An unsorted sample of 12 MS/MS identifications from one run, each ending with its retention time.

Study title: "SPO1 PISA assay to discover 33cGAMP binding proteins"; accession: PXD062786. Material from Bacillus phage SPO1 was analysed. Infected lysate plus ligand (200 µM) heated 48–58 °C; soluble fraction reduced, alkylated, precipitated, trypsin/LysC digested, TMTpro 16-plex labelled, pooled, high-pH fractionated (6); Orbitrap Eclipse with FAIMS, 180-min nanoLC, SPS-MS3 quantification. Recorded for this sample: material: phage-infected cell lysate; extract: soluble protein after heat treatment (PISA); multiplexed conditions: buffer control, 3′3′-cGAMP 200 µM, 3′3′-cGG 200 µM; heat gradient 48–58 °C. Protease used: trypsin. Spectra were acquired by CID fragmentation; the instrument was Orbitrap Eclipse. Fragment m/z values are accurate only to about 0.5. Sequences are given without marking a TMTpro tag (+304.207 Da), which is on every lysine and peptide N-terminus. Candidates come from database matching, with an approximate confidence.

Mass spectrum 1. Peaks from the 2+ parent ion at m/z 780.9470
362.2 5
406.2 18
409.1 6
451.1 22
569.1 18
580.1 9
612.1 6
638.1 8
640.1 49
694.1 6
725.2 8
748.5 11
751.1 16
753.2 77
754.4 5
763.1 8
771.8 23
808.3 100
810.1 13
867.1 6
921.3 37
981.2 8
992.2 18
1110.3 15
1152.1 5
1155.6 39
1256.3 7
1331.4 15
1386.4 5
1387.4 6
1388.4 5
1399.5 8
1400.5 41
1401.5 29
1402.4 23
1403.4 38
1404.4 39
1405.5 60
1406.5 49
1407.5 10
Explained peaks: y5 = 808.3 | b4 = 753.2 | b3 = 640.1 | y8 = 1155.6 | y6 = 921.3 | prec-H2O 2+ = 771.8 | y1 = 451.1 | y7 = 992.2 | b2 = 569.1 | b1 = 406.2 | y4 = 751.1 | b8 = 1110.3 | b5 = 810.1 | y2 = 580.1 | b7 = 981.2 | a4 = 725.2 | y3 = 694.1 | a3 = 612.1 | b6 = 867.1
Top candidate: TYAIGGNEK [almost certain]
RT (min): 67.6

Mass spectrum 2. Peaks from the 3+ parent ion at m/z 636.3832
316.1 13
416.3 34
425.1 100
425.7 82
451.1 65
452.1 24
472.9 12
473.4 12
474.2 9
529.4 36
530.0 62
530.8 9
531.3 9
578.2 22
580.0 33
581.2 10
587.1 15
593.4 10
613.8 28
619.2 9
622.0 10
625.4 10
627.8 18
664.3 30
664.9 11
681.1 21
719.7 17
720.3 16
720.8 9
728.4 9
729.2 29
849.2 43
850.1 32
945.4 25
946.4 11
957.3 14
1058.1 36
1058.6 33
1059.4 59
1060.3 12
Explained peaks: y5 2+ = 425.1 | y1 = 451.1 | b7 2+ = 530.0 | y5 = 849.2 | y2 = 580.0 | b7 = 1058.6 | b10 2+ = 664.3 | b11 2+ = 729.2 | b9 2+ = 613.8 | b6 = 945.4 | y1 iso1 = 452.1 | b8 2+ = 578.2 | y3 = 681.1 | b11-H2O 2+ = 719.7 | b6 iso1 = 946.4 | y2 iso1 = 581.2 | b2 = 531.3
Top candidate: IIDGLEIPATEK [almost certain]
RT (min): 166.2

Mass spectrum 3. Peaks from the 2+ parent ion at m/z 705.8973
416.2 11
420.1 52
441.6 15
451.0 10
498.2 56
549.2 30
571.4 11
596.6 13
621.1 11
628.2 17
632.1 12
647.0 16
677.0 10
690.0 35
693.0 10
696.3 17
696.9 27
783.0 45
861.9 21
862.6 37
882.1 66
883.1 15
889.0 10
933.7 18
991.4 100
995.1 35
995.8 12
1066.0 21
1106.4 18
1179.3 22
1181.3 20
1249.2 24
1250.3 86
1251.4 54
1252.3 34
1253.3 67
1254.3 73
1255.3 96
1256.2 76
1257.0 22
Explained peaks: y9 = 991.4 | b5 = 882.1 | b1 = 420.1 | b4 = 783.0 | y8 = 862.6 | b6 = 995.1 | b2 = 549.2 | prec-H2O 2+ = 696.9 | b8 = 1179.3 | y6 = 628.2 | b5 iso1 = 883.1 | y4 = 416.2
Top candidate: DEYAVIAIGR [almost certain]
RT (min): 110.8

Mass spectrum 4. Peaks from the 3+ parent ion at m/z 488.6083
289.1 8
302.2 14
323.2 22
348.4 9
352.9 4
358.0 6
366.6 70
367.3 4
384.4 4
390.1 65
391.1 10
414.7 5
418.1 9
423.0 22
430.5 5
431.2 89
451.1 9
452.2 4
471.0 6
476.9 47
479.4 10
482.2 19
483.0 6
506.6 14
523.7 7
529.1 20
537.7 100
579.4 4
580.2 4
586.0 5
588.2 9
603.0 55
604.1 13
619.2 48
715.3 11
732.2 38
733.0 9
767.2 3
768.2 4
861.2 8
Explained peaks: b7 2+ = 537.7 | b5 2+ = 431.2 | y6 2+ = 366.6 | y3 or a1 = 390.1 | y5 = 603.0 | b3 = 619.2 | a2 = 476.9 | y6 or b4 = 732.2 | y7 2+ = 423.0 | y5 2+ = 302.2 | y5 iso1 = 604.1 | b4-NH3 or y6-NH3 = 715.3 | b1 = 418.1 | b8 2+ = 588.2 | b5 = 861.2 | y2 = 289.1 | y9 2+ = 523.7 | b8-H2O 2+ = 579.4
Top candidate: ISNLENVTNR [almost certain]
RT (min): 84.4

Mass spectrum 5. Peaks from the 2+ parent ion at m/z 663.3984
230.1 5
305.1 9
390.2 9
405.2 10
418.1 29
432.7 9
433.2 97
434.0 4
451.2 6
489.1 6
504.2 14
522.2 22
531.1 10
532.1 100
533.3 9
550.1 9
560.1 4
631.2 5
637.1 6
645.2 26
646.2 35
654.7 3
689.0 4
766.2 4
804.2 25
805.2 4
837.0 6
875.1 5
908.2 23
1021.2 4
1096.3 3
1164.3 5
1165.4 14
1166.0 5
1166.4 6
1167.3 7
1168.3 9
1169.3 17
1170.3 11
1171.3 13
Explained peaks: a3 = 532.1 | y1-H2O = 433.2 | b1 = 418.1 | b5 = 804.2 | y6 = 908.2 | y2 = 522.2 | y2-H2O = 504.2 | a1 = 390.2 | b2 = 489.1 | y1 = 451.2 | y3 = 637.1 | b6 = 875.1 | y4 = 766.2 | b4 = 689.0 | b5 iso1 = 805.2 | b3 = 560.1
Top candidate: IAAEDAK [almost certain]
RT (min): 59.2

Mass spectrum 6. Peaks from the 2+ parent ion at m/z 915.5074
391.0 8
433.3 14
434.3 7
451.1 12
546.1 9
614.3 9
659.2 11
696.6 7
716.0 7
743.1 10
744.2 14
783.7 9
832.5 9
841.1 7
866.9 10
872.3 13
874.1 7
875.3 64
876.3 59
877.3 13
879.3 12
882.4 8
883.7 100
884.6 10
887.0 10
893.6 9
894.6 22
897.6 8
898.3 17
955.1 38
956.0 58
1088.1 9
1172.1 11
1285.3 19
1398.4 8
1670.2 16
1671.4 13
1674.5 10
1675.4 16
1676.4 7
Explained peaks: b5 = 875.3 | y5 = 955.1 | b1 or y1-H2O = 433.3 | y1 = 451.1 | b3 = 659.2 | y3 or b4-NH3 = 743.1 | y2 = 614.3 | b2 = 546.1 | y4-NH3 = 841.1
Top candidate: QLLTDPDEYK [almost certain]
RT (min): 117.1

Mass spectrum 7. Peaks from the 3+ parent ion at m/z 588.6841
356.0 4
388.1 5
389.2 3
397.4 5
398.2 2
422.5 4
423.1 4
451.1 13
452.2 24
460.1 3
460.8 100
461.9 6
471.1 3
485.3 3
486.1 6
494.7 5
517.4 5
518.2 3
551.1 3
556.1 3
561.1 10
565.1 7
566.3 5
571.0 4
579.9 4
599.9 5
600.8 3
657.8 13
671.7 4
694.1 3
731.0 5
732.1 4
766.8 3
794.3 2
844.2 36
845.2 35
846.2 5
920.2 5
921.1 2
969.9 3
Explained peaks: y5 2+ = 460.8 | b5 = 844.2 | y5-NH3 2+ or y5-H2O 2+ = 452.2 | b9 2+ = 657.8 | y1 = 451.1 | y2 = 565.1 | y5 = 920.2 | b5 2+ = 422.5 | b6 2+ = 471.1 | y3 = 694.1 | y5 iso1 = 921.1
Top candidate: LVDVLPEENK [almost certain]
RT (min): 142.1

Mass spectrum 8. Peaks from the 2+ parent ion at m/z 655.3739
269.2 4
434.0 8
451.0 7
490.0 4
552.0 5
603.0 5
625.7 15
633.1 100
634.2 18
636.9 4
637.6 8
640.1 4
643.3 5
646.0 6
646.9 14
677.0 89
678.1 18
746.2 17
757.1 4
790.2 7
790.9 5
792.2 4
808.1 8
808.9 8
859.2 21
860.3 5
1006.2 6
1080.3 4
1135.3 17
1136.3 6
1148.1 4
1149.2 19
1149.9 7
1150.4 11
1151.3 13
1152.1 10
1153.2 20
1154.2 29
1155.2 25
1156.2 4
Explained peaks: b3 = 633.1 | y5 = 677.0 | b5 = 859.2 | b3 iso1 = 634.2 | y5 iso1 = 678.1 | b7 = 1135.3 | b4 = 746.2 | prec-NH3 2+ = 646.9 | y3 = 451.0 | b6 = 1006.2 | b7 iso1 = 1136.3 | prec-H2O 2+ = 646.0 | b5 iso1 = 860.3 | a2 = 490.0 | y6 = 792.2
Top candidate: NVDLIFER [almost certain]
RT (min): 126.9

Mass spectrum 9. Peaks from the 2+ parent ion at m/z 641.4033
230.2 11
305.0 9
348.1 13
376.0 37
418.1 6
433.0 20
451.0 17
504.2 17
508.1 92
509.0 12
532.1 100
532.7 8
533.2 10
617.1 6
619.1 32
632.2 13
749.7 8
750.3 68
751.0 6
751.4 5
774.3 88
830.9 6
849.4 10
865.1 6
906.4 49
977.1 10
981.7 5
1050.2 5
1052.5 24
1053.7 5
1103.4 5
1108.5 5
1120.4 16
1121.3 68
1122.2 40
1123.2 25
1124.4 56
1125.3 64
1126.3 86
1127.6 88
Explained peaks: b3 = 532.1 | y2 = 508.1 | b5 = 774.3 | y4 = 750.3 | y6 = 906.4 | b1 = 376.0 | b2 = 433.0 | a3 = 504.2 | y1 = 451.0 | a1 = 348.1 | prec-H2O 2+ = 632.2 | y2 iso1 = 509.0 | y5 = 849.4
Top candidate: AGVIEGK [highly likely]
RT (min): 69.1

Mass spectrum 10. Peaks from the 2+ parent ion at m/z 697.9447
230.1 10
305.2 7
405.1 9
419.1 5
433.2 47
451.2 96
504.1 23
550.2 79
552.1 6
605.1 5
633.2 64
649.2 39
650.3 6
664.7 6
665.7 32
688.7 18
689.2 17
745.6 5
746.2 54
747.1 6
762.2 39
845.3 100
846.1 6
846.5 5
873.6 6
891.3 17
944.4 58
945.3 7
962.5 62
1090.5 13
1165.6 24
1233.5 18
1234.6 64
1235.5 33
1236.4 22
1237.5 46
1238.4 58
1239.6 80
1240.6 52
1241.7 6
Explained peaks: b5 = 845.3 | y1 = 451.2 | y2 = 550.2 | b3 = 633.2 | y6 = 962.5 | b6 = 944.4 | b4 = 746.2 | b1 or y1-H2O = 433.2 | y3 = 649.2 | b2 = 504.1 | prec-H2O 2+ = 688.7 | y5 = 891.3 | a1 = 405.1 | b6 iso1 = 945.3 | b5 iso1 = 846.1 | y3 iso1 = 650.3 | b4 iso1 = 747.1 | a3 = 605.1
Top candidate: QAELVVK [almost certain]
RT (min): 89.3

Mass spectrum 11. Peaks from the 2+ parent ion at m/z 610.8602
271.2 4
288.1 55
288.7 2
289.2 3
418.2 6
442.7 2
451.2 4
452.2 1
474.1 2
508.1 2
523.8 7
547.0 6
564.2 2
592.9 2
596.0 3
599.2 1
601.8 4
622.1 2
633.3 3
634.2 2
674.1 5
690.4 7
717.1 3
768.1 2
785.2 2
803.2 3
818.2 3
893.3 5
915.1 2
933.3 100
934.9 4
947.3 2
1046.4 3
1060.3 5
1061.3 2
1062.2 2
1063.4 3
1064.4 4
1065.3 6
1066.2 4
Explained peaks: b6 = 933.3 | y2 = 288.1 | b2 = 547.0 | b1 = 418.2 | y6 = 674.1 | prec-H2O 2+ = 601.8 | b4 = 717.1 | y7 = 803.2 | b7 = 1046.4 | b5 = 818.2 | y7-H2O = 785.2
Top candidate: IEGITDLR [highly likely]
RT (min): 108.9

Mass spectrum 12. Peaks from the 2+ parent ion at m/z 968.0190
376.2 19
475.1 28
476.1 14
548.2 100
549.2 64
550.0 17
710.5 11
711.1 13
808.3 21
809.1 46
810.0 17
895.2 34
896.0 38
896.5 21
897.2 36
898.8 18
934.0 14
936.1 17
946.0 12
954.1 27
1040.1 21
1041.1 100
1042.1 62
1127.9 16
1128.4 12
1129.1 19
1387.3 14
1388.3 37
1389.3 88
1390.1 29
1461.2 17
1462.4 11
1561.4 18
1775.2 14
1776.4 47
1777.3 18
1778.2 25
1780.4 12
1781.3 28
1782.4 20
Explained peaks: y2 = 548.2 | y5 = 895.2 | b2 = 475.1 | y4 = 808.3 | b1 = 376.2 | b10 = 1387.3 | y3 = 711.1
Top candidate: AVSFSEDSPYPK [almost certain]
RT (min): 109.9